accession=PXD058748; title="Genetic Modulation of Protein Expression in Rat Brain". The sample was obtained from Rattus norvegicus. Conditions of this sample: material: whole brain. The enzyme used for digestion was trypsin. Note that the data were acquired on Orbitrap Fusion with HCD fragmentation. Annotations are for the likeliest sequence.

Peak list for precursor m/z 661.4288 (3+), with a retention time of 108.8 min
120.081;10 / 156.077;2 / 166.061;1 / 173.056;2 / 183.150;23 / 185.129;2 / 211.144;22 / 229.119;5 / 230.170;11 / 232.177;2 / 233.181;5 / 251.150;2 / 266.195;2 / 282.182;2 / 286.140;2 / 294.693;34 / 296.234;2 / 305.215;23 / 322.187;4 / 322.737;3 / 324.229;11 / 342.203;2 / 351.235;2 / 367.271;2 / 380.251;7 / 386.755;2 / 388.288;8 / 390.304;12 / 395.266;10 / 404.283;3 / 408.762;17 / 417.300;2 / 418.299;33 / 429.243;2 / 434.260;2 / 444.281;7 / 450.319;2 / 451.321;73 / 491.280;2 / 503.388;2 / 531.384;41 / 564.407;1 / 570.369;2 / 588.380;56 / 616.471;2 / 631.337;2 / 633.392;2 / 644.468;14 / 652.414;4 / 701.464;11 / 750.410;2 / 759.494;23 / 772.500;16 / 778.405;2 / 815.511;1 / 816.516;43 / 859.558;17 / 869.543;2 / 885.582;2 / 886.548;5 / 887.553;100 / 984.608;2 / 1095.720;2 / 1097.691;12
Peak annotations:
173.056,DG internal
183.150,PL-CO internal
185.129,IA internal
211.144,PL internal
229.119,LD internal
251.150,IH internal
282.182,APL internal
286.140,LDG internal
294.693,y2++
305.215,cleaved tag
322.187,AIH internal
324.229,PLI internal
342.203,LLD internal
351.235,y3++
386.755,y4++
390.304,a1+
395.266,APLI internal
418.299,b1+
451.321,y1+
503.388,a2+
531.384,b2+
570.369,y2-H2O+
588.380,y2+
616.471,a3+
644.468,b3+
701.464,y3+
759.494,b4+
772.500,y4+
816.516,b5+
859.558,a6+
869.543,b6-H2O+
885.582,y5+
887.553,b6+
984.608,b7+
1095.720,y7+
1097.691,b8+
ID: (tmtpro)-LLLDGAPLIAIHK(tmtpro)
Confidence: 0.99
Other candidates: none
Mods: a TMTpro tag on the N-terminus and a TMTpro tag on K13
Calculated monoisotopic mass: 1981.2585 Da
Precursor error: +3.1 ppm
Bonds covered: 12 of 12
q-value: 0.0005
Protein's organism: Rattus norvegicus
Neutral mass: 1981.265 Da